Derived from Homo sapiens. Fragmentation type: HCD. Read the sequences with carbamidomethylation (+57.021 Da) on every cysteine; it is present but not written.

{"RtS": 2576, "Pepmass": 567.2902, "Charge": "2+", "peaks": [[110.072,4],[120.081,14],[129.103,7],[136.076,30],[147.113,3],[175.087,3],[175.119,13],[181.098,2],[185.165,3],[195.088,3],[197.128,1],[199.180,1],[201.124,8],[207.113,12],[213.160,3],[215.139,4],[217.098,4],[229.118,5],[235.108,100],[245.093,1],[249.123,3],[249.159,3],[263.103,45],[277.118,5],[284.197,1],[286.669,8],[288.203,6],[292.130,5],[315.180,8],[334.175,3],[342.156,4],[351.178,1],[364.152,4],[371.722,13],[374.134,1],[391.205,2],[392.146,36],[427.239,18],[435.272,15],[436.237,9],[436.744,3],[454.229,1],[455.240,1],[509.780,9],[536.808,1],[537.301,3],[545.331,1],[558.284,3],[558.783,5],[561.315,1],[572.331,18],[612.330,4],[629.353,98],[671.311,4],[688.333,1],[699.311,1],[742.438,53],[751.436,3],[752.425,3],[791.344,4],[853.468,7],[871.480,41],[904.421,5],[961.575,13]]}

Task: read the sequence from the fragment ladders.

The precursor, m/z 567.2902 with charge state 2+, has neutral mass 1132.566 Da.

For the y series, read from the C-terminus and start from water plus a proton (19.018):
y1 175.119: +156.101 = R
y2 288.203: +113.084 = L/I
y3 435.272: +147.069 = F
y4 572.331: +137.059 = H
y5 629.353: +57.022 = G
y6 742.438: +113.085 = L/I
y7 871.480: +129.042 = E
From the last y ion to the whole peptide (MH+): 262.09 = a gap that could be D + F, or M + M

The b ions, taken from the N-terminus, build up from a proton (1.007):
b2 263.103: +262.096 = a gap that could be D + F, or M + M
b3 392.146: +129.043 = E
b? 699.311: +307.165 = a gap (residues unknown)
Gap between the last b ion and the whole peptide (MH+, less water): 416.25 = a gap (residues unknown)

Together the steps give (262.096 Da)ELGHFLR, with each open stretch written as its mass. Any L could be I.

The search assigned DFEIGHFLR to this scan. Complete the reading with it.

DF accounts for the 262.096 gap (calc. 262.095).
Calculated mass 1132.567 Da; observed 1132.566 Da.

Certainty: 99%
Assignments: y1 at 175.119 | y2 at 288.203 | y3 at 435.272 | y4 at 572.331 | y4++ at 286.669 | y5 at 629.353 | y5++ at 315.180 | y6 at 742.438 | y6++ at 371.722 | y7 at 871.480 | y8++ at 509.780 | b2 at 263.103 | b3 at 392.146 | b6 at 699.311 | y5-NH3 at 612.330 | y7-H2O at 853.468 | y7-H2O++ at 427.239 | b2-H2O at 245.093 | b3-H2O at 374.134 | a2 at 235.108 | a3 at 364.152 | a6 at 671.311 | prec-H2O++ at 558.284 | prec-NH3++ at 558.783 | int GH at 195.088 | int FE-CO at 249.123 | int FE at 277.118 | int GHF at 342.156 | int IGHF at 455.240 | imm H at 110.072 | imm F at 120.081